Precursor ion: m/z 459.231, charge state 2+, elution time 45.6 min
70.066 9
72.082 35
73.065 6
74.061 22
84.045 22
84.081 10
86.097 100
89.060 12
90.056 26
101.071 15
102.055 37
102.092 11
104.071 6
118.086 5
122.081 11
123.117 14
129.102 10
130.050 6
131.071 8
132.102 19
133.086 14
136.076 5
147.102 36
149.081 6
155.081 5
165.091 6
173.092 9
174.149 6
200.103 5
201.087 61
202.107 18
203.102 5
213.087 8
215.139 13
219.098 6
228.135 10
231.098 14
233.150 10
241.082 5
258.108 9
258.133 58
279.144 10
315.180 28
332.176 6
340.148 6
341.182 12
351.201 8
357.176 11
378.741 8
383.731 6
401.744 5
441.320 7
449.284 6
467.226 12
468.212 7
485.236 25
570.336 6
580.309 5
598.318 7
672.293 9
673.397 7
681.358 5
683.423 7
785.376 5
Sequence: QEVQITEA (99%)
Share of listed intensity explained: 46%
Cleavages seen: 6 of 7
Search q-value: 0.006
Protein match: Ribonucleoside-diphosphate reductase subunit M2 (RRM2, P31350)
Species: Homo sapiens
Residues whose order the peaks leave open: Q1-E2
Interpreted peaks:
V immonium 72.08
T immonium 74.06
E-H2O immonium 84.05
L/I immonium 86.10
y1 90.06
a1 101.07
E immonium 102.06
y2-H2O 201.09
y2 219.10
b2-NH3 241.08
b2 258.11
b3-NH3 340.15
b3 357.18
b4-H2O 467.23
b4-NH3 468.21
b4 485.24
b5-H2O 580.31
b5 598.32
b6-H2O 681.36

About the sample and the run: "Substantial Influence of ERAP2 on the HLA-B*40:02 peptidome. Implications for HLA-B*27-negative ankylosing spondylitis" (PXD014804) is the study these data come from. Sample organism: Homo sapiens. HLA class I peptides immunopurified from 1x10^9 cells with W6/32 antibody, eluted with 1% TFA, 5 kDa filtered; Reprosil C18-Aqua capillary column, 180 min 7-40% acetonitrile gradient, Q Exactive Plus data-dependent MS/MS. Recorded for this sample: strain: HMy2.C1R transfected with HLA-B*40:02; material: B lymphoblastoid cells; extract: HLA class I-bound peptides (W6/32 immunoaffinity, acid elution). Take into account that no protease digestion was applied to these peptides. How were the ions fragmented? By HCD.